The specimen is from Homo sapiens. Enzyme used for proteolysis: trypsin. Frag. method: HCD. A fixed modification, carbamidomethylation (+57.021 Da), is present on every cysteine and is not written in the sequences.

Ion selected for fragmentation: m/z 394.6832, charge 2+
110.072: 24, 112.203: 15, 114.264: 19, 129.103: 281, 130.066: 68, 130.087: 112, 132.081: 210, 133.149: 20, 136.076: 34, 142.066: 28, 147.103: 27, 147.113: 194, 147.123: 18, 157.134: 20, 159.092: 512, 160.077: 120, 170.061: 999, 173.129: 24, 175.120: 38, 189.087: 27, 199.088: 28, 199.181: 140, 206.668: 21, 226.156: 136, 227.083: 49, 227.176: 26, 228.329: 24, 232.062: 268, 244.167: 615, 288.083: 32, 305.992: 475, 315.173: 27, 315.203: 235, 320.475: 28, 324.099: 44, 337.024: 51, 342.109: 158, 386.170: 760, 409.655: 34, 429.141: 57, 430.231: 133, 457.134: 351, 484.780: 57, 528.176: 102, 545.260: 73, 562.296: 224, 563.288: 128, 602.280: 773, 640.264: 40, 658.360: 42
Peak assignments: y1 at 147.113, y2 at 244.167, y3 at 315.203, y4 at 430.231, y5 at 545.260, y6 at 602.280, y1-H2O at 129.103, y1-NH3 at 130.087, y2-H2O at 226.156, precursor-NH3++ at 386.170, int GDD at 288.083, W immonium at 159.092
Putative peptide: WGDDAPK
Probability: 0.99
Modified residues: none; Chemical formula: C35H49N9O12; Explained intensity: 49%; Backbone bonds with an ion: 6 of 6; Neutral mass: 787.352 Da